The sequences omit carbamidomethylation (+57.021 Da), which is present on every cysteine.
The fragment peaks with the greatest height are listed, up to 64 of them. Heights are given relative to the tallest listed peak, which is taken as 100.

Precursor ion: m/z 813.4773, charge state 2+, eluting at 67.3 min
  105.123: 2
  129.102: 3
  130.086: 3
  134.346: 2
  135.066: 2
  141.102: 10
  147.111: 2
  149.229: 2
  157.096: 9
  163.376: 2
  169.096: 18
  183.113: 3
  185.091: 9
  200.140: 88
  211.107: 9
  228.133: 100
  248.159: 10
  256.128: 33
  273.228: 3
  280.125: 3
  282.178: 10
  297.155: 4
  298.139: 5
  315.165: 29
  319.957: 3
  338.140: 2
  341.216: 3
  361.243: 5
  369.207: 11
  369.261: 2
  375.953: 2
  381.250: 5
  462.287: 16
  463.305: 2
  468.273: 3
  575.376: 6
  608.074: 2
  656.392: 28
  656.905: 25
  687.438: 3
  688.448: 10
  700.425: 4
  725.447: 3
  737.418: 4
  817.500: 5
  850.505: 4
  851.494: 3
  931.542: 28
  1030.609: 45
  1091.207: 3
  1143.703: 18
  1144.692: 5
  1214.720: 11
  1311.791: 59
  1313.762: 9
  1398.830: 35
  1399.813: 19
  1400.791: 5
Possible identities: {"NISPAIVNELITLTK": 0.99}
Modified residues: none | Chemical formula: C73H128N18O23 | Calculated mass: 1624.9400 Da | Precursor mass error: +0.0 ppm | Matched intensity: 82% | Cleavages seen: 13 of 14 | Taxon: Bacillus subtilis | Order not fixed by the main ion series: N1-I2
Matched peaks:
  105.123: 2 = ?
  129.102: 3 = y1-H2O
  130.086: 3 = y1-NH3
  134.346: 2 = ?
  135.066: 2 = ?
  141.102: 10 = int. PA-CO
  147.111: 2 = y1
  149.229: 2 = ?
  157.096: 9 = int. SP-CO
  163.376: 2 = ?
  169.096: 18 = int. PA
  183.113: 3 = ?
  185.091: 9 = int. SP
  200.140: 88 = a2
  211.107: 9 = b2-NH3
  228.133: 100 = b2
  248.159: 10 = y2
  256.128: 33 = int. SPA
  273.228: 3 = ?
  280.125: 3 = ?
  282.178: 10 = int. PAI
  297.155: 4 = b3-H2O
  298.139: 5 = b3-NH3
  315.165: 29 = b3
  319.957: 3 = ?
  338.140: 2 = ?
  341.216: 3 = ?
  361.243: 5 = y3
  369.207: 11 = ?
  369.261: 2 = ?
  375.953: 2 = ?
  381.250: 5 = int. PAIV
  462.287: 16 = y4
  463.305: 2 = ?
  468.273: 3 = ?
  575.376: 6 = y5
  608.074: 2 = ?
  656.392: 28 = y12^2+
  656.905: 25 = ?
  687.438: 3 = ?
  688.448: 10 = y6
  700.425: 4 = ?
  725.447: 3 = ?
  737.418: 4 = ?
  817.500: 5 = y7
  850.505: 4 = ?
  851.494: 3 = ?
  931.542: 28 = y8
  1030.609: 45 = y9
  1091.207: 3 = ?
  1143.703: 18 = y10
  1144.692: 5 = ?
  1214.720: 11 = y11
  1311.791: 59 = y12
  1313.762: 9 = ?
  1398.830: 35 = y13
  1399.813: 19 = ?
  1400.791: 5 = ?

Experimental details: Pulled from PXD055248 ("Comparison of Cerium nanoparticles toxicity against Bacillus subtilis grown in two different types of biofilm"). Organism of origin: Bacillus subtilis. Sample conditions: strain: NCIB3610. The sample was digested using trypsin. Data were collected on Q Exactive.